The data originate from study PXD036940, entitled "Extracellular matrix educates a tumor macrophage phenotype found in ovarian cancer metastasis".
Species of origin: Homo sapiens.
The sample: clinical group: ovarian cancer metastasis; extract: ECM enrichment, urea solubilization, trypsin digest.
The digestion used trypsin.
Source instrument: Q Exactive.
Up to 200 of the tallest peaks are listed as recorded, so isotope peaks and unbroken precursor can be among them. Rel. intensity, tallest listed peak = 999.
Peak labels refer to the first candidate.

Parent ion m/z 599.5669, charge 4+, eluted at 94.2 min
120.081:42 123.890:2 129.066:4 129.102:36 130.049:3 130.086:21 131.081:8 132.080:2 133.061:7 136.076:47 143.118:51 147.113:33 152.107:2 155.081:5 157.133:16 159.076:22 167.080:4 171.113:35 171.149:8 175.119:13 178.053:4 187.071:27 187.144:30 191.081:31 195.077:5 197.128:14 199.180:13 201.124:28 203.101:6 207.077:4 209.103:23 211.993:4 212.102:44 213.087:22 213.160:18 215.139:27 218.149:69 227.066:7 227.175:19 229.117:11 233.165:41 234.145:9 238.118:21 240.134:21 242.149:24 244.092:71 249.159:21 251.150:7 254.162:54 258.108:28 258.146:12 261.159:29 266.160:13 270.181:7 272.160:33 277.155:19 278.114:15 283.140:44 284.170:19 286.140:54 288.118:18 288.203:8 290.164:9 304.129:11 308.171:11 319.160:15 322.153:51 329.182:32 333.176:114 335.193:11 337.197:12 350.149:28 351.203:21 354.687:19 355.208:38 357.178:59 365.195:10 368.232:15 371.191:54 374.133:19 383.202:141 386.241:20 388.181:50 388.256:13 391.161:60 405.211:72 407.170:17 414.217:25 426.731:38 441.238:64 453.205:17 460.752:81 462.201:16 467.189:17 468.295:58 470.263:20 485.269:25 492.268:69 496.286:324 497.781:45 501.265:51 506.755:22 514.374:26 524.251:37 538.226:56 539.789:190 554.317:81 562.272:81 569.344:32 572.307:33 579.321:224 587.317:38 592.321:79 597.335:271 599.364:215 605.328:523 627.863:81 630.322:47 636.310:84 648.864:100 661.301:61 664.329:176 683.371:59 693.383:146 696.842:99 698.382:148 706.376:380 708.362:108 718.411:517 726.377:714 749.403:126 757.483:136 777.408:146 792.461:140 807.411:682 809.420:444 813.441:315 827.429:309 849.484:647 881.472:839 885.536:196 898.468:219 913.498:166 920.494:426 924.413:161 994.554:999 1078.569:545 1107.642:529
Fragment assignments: y1 = 147.113, y2 = 218.149, y3 = 333.176, y6 = 605.328, y7 = 718.411, y8 = 881.472, y8^2+ = 441.238, y9 = 994.554, y9^2+ = 497.781, y10 = 1107.642, y10^2+ = 554.317, y11^2+ = 627.863, y13^2+ = 749.403, b2 = 254.162, b3 = 383.202, b4 = 496.286, b5 = 597.335, b6 = 726.377, b7 = 827.429, b7^2+ = 414.217, b8 = 898.468, y1-18 = 129.102, y1-17 = 130.086, y2-17 = 201.124, y6-18 = 587.317, y12-17^2+ = 683.371, b3-18 = 365.195, b4-17^2+ = 240.134, b5-18 = 579.321, b5-18^2+ = 290.164, b6-18 = 708.362, b6-18^2+ = 354.687, b7-18 = 809.420, b7-18^2+ = 405.211, b10-18^2+ = 562.272, b11-17^2+ = 636.310, a3 = 355.208, a4 = 468.295, a5 = 569.344, a6 = 698.382, int(LG-28) = 143.118, int(AD-28) = 159.076, int(LG) = 171.113, int(AD) = 187.071, int(LT-28) = 187.144, int(LT-18) = 197.128, int(IL-28) = 199.180, int(LT) = 215.139, int(IL) = 227.175, int(FI-28) = 233.165, int(DQ) = 244.092, int(LY-28) = 249.159, int(LGS) = 258.146, int(FI) = 261.159, int(LY) = 277.155, int(TAD) = 288.118, int(LGSK) = 386.241, int(GSKN[Deamidated]) = 388.181, int(DQF) = 391.161, int(ADQF) = 462.201, immonium F = 120.081, immonium Y = 136.076
Peptide candidates: {"RPELTETADQFILYLGSKN[Deamidated]AK": 0.98}
Modified residues: deamidation on N19; Explained intensity: 56%; Backbone bonds with an ion: 16 of 20; Organism: Homo sapiens